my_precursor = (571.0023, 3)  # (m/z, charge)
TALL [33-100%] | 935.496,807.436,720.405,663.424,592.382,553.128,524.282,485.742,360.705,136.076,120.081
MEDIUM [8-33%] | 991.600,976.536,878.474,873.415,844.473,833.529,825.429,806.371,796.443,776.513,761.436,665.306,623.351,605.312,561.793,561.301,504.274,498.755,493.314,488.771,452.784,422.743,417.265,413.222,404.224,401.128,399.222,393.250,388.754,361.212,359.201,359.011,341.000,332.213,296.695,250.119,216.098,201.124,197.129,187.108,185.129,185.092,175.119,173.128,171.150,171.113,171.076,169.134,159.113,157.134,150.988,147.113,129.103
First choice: KAPPVVAIGASPVYSVR
Assignment confidence: 99%
Modified residues: none
Theoretical neutral mass: 1709.9828 Da
Precursor error: +1.3 ppm
Bond coverage: 10 of 16
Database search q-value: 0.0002
Protein: Sec-12 (WBGene00275388, A0A2A6BG30)
Order not fixed by the main ion series: K1-V5, Y14-V16
Peak annotations: 136.076 [imm(Y)]; 157.134 [int(AI-CO)]; 159.113 [int(SV-CO)]; 169.134 [int(PV-CO)]; 171.113 [int(VA)]; 175.119 [y(1)]; 185.092 [int(SP)]; 185.129 [int(AI)]; 187.108 [int(SV)]; 197.129 [int(PV)]; 216.098 [int(GAS)]; 296.695 [b(6) 2+]; 332.213 [b(7) 2+]; 360.705 [y(6) 2+]; 388.754 [b(8) 2+]; 393.250 [int(PPVV)]; 404.224 [y(7) 2+]; 417.265 [b(9) 2+]; 452.784 [b(10) 2+]; 493.314 [b(5)]; 524.282 [y(4)]; 592.382 [b(6)]; 623.351 [y(5)]; 663.424 [b(7)]; 720.405 [y(6)]; 776.513 [b(8)]; 807.436 [y(7)]; 833.529 [b(9)]; 878.474 [y(8)]; 935.496 [y(9)]; 991.600 [b(11)]

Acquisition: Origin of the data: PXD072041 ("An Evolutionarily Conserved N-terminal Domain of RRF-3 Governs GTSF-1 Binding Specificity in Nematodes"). The study's record names Caenorhabditis briggsae and Pristionchus pacificus. Peptides were produced with trypsin as the protease. Tandem mass spectra were obtained on Q Exactive Plus by means of HCD fragmentation.